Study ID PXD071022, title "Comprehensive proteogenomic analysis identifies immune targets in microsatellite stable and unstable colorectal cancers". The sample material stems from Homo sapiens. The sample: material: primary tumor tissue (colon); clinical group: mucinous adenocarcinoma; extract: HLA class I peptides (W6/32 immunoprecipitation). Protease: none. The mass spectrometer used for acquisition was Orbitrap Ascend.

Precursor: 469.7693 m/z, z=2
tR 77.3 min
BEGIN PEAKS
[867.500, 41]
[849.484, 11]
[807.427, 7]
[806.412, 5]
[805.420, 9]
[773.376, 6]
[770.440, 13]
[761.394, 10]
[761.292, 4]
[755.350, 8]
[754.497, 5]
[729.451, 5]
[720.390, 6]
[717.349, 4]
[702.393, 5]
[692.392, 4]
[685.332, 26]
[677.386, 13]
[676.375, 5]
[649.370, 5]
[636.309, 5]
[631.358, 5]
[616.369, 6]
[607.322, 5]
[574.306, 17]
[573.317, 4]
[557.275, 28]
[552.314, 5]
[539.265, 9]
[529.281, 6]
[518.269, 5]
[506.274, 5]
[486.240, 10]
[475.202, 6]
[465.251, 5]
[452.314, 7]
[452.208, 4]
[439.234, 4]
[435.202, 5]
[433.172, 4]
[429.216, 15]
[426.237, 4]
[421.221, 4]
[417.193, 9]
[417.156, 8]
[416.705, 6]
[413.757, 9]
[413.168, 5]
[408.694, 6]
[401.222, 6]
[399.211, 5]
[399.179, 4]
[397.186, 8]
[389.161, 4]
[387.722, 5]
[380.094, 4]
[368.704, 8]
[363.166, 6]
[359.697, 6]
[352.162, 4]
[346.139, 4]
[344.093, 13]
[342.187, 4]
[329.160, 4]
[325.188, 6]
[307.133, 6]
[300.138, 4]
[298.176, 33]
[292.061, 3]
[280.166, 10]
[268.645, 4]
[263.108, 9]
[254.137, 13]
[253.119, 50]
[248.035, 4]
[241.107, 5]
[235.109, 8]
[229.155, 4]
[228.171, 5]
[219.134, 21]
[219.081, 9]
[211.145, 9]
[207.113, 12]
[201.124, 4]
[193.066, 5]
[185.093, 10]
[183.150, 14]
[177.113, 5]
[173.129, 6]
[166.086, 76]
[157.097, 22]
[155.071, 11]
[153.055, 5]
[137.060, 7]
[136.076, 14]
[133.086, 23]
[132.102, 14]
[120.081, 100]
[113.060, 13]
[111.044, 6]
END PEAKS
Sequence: APSLHTLSL
How sure: 90%
Elemental formula: C42H71N11O13
Monoisotopic mass: 937.5233 Da
Precursor mass error: +0.8 ppm
From protein: Transforming growth factor beta activator LRRC32 (LRRC32, Q14392)
Protein's organism: Homo sapiens
Observed mass: 937.524 Da
Residues the ladder does not order: S3-H5
Assignments: y8 at 867.500, y2 at 219.134, y1 at 132.102, y7 at 770.440, y8-H2O at 849.484, b8 at 807.427, y5-H2O at 552.314, b5 at 506.274, b6 at 607.322, b7-H2O at 702.393, y2-H2O at 201.124
Probably mixed in: SPLMGAQSF, 2+, precursor 469.23. Ions: y1 at 166.086, b2 at 185.093, y2 at 253.119, b3 at 298.176, b4 at 429.216, b5 at 486.240, b6 at 557.275, b7 at 685.332